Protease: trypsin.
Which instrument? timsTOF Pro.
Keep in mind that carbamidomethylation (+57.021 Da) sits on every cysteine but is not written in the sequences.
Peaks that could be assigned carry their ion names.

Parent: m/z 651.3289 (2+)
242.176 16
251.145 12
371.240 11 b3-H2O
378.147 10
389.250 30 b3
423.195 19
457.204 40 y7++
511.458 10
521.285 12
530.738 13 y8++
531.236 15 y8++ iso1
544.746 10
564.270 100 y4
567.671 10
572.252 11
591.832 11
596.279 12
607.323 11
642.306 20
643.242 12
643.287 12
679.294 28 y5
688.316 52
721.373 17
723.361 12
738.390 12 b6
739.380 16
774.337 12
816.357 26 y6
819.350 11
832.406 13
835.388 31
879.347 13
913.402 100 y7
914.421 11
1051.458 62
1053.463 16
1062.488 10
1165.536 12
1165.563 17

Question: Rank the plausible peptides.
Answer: KLFPHDPYER (98%)